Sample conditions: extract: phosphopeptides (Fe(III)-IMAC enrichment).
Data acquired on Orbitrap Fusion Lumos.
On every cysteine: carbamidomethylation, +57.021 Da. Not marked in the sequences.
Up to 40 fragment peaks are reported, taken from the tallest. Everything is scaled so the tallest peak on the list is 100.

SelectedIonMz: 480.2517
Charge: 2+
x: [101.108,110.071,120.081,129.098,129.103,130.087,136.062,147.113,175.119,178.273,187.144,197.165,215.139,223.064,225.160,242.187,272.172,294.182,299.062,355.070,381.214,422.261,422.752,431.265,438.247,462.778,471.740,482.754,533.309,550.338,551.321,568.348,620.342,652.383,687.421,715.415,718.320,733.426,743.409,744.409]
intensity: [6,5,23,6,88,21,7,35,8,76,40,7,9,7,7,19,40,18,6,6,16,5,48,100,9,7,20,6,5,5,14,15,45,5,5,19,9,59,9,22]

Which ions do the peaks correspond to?
101.108 (a(1)) | 120.081 (immonium F) | 129.103 (y(1)-18) | 130.087 (y(1)-17) | 147.113 (y(1)) | 225.160 (b(2)-17) | 242.187 (b(2)) | 294.182 (y(2)) | 381.214 (y(3)) | 431.265 (precursor-98^2) | 471.740 (precursor-17^2) | 568.348 (b(6)-98) | 620.342 (y(6)-98) | 715.415 (b(7)-98) | 718.320 (y(6)) | 733.426 (y(7)-98)

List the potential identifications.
{"KIT(ph)VGSFK": "95%"}

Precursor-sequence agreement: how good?
The error is 0.0 ppm relative to the theoretical m/z of 480.2517.